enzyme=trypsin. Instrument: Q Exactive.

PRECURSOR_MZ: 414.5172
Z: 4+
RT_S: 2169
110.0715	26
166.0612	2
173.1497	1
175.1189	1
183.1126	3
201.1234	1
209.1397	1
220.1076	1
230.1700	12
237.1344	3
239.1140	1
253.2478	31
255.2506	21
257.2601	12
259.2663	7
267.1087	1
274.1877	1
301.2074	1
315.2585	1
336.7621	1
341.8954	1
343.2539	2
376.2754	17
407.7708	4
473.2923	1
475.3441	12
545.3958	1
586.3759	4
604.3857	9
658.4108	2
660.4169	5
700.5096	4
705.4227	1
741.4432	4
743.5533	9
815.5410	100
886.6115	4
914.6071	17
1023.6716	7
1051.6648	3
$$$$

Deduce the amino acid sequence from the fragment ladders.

The uncharged mass of the precursor at m/z 414.5172 (4+) is 1654.040 Da.

The y-ion series, read from the C-terminus, with a start of 19.018 (water plus a proton):
y1 376.2754: +357.2576 = K(+229.16)
y2 475.3441: +99.0687 = V
y3 604.3857: +129.0416 = E
y4 741.4432: +137.0575 = H
MH+ minus the last y ion: 913.60 = a gap of unknown composition

b-ion ladder, read starting at the N-terminus, from a single proton (1.007):
b1 343.2539: +342.2466 = L/I with the terminal +229.16
b2 700.5096: +357.2557 = K(+229.16)
b3 815.5410: +115.0314 = D
b4 914.6071: +99.0661 = V
b5 1051.6648: +137.0577 = H
From the last b ion to the whole peptide (MH+ - H2O): 585.37 = a gap of unknown composition

Sequence matched: [TMT6plex]-LK[TMT6plex]DVHEVK[TMT6plex] (theoretical mass 1654.039 Da). Telling L from I takes more than these masses.

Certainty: firm, 99%
Fragment matches:
ion	m/z
imm H	110.07
VH-CO internal	209.14
cleaved tag	230.17
VH internal	237.13
HE-CO internal	239.11
HE internal	267.11
a1	315.26
b1	343.25
y1	376.28
K[TMT6plex]D internal	473.29
y2	475.34
y3-H2O	586.38
y3	604.39
b2	700.51
y4	741.44
b3	815.54
a4	886.61
b4	914.61
a5	1023.67
b5	1051.66